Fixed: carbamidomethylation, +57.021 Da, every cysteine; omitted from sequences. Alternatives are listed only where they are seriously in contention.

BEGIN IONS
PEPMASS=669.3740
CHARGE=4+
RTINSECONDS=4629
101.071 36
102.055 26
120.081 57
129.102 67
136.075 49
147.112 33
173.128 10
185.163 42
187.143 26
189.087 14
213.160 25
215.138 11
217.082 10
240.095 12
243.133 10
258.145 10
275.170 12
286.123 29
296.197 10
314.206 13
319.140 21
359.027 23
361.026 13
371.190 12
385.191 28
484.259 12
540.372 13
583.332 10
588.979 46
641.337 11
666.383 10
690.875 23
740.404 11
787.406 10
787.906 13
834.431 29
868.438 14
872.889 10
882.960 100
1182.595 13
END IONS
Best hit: VLTILEQIPGMVVVADKTSELYQK - confident
Calculated mass: 2673.4663 Da
Share of listed intensity explained: 80%
Source protein: Putative phospholipase B-like 2 (PLBD2, Q8NHP8)
Protein positions: 397-420
Protein's organism: Homo sapiens
Observed mass: 2673.467 Da
Order taken from the database: V1-L2, E6-I8, G10-M11, D16-K17, T18-Y22
Peak labels: immonium Q at 101.071, immonium E at 102.055, y1-18 at 129.102, immonium Y at 136.075, y1 at 147.112, a2 at 185.163, internal LT-28 at 187.143, internal TS at 189.087, b2 at 213.160, internal LT at 215.138, internal SE at 217.082, internal LE at 243.133, y2-17 at 258.145, y2 at 275.170, internal PGM at 286.123, b3-18 at 296.197, b3 at 314.206, y9^3 at 371.190, internal PGMV at 385.191, internal PGMVV at 484.259, b5 at 540.372, y16^3 at 588.979, y11^2 at 641.337, y12^2 at 690.875, y13^2 at 740.404, y15^2 at 834.431, y7 at 868.438, y16^2 at 882.960, y10 at 1182.595

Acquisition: This one is from Homo sapiens. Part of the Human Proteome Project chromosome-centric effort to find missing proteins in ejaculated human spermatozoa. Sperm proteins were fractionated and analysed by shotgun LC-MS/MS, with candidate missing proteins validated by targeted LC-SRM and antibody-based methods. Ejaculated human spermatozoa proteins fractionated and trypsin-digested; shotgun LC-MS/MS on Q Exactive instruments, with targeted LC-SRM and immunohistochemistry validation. Conditions of this sample: material: ejaculated spermatozoa. Digested with trypsin. Tandem mass spectra were obtained by HCD.